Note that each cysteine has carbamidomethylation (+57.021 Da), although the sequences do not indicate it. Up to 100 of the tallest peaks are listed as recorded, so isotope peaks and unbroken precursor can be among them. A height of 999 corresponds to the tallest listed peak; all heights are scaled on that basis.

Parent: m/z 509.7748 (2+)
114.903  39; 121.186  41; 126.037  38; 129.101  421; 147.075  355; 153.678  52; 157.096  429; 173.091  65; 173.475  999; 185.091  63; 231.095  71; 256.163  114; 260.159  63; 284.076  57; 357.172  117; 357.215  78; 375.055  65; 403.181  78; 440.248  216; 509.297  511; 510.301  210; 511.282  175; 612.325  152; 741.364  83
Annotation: 147.08: y2 +AG; 260.16: y3 +I; 157.10: b1 +(carb)-L; 256.16: b2 +V; 440.25: b4-H2O; 612.33: b6-H2O; 129.10: a1; 173.09: internal TA; 231.10: internal TE; 403.18: internal TATE
Putative IDs:
1) (carb)-LVTTATEIAG (90%)
Intensity explained: 44%
Backbone bonds with an ion: 4 of 9
Protein match: Adenylyl cyclase-associated protein (H4Q32_006205, A0ABQ8LQF4)
Precursor neutral mass: 1017.535 Da
Order taken from the database: T3-E7, A9-G10

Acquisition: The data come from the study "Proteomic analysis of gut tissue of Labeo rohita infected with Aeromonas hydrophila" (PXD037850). Sample species: Labeo rohita. The sample: material: intestine tissue; treatment: vehicle (PBS injection); time: 48 hours post infection. The proteins were cleaved with trypsin. Instrument: Orbitrap Fusion; fragmentation: HCD.